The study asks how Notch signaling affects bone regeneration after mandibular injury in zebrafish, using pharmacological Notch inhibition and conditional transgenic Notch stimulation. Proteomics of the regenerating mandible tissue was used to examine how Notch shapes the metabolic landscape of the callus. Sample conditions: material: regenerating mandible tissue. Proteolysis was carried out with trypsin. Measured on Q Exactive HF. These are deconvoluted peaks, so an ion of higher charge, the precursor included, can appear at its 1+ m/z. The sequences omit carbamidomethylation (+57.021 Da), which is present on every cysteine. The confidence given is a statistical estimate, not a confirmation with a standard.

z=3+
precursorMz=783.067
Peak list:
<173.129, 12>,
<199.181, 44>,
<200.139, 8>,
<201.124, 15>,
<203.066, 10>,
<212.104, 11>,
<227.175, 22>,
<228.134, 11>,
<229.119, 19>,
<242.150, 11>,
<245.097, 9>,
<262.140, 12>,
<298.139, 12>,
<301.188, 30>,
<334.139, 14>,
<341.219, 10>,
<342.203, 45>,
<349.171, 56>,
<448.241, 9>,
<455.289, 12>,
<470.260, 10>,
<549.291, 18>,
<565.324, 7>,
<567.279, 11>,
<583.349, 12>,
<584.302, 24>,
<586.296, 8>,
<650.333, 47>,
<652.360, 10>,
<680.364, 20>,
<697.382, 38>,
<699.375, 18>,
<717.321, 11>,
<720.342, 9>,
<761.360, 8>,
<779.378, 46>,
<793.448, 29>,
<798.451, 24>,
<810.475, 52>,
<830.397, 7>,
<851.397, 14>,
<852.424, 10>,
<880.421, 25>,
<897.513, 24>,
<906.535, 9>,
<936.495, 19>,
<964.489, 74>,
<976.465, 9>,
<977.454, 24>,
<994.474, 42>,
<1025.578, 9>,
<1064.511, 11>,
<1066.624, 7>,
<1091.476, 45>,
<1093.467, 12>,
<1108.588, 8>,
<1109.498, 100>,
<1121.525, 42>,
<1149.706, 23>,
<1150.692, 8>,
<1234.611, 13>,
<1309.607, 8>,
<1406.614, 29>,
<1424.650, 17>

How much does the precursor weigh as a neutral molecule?
Computed: 2346.179 Da. Method: (m/z − 1.00728) × 3.

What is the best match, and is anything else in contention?
LLDLQNLIDSLDNTETTVSDK (0.99)

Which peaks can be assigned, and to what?
* 262.140 = y2
* 349.171 = y3
* 448.241 = y4
* 549.291 = y5
* 650.333 = y6
* 779.378 = y7
* 880.421 = y8
* 994.474 = y9
* 1109.498 = y10
* 1309.607 = y12
* 1424.650 = y13
* 227.175 = b2
* 342.203 = b3
* 455.289 = b4
* 583.349 = b5
* 697.382 = b6
* 810.475 = b7
* 761.360 = y7-H2O
* 976.465 = y9-H2O
* 977.454 = y9-NH3
* 1091.476 = y10-H2O
* 1406.614 = y13-H2O
* 565.324 = b5-H2O
* 680.364 = b6-NH3
* 793.448 = b7-NH3
* 906.535 = b8-NH3
* 1108.588 = b10-NH3
* 199.181 = a2
* 173.129 = internal-SL-CO
* 200.139 = internal-NL-CO
* 201.124 = internal-SL
* 203.066 = internal-DS
* 228.134 = internal-NL
* 229.119 = internal-LD
* 242.150 = internal-LQ
* 341.219 = internal-NLI
* 470.260 = internal-LDLQ